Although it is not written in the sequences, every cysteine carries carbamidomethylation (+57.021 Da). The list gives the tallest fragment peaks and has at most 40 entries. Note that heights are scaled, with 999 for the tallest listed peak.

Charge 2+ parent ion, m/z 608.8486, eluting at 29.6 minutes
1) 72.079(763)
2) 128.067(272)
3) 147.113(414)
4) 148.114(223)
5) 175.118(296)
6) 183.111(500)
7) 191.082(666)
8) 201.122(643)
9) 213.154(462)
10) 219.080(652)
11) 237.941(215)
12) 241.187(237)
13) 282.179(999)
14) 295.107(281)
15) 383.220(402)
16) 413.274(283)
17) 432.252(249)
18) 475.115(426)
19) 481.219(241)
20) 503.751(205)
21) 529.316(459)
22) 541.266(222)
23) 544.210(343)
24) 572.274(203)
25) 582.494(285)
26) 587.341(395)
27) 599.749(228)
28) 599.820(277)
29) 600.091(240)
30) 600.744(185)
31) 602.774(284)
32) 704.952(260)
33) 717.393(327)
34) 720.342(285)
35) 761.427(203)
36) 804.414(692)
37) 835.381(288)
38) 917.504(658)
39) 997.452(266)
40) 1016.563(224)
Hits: {"VTVISTSPNK(+43.01)K": "probable"}
Modifications: carbamylation on K10 | Mass error: +0.3 ppm | Share of listed intensity explained: 42% | Bonds covered: 7 of 10 | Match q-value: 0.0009 | Precursor neutral mass: 1215.683 Da
Interpreted peaks:
- 72.08: V immonium
- 147.11: y1
- 183.11: b2-H2O
- 201.12: b2
- 282.18: b3-H2O
- 413.27: b4
- 432.25: y3
- 529.32: y4
- 717.39: y6
- 804.41: y7
- 917.50: y8
- 1016.56: y9

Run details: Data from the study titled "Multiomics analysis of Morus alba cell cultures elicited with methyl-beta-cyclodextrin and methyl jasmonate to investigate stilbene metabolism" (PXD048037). Source species: Morus alba. Sample details: material: suspension culture cells; extract: total protein, phenol extraction, tryptic digest. Protease: trypsin. Fragmentation: CID; instrument: 6550 iFunnel Q-TOF LC/MS.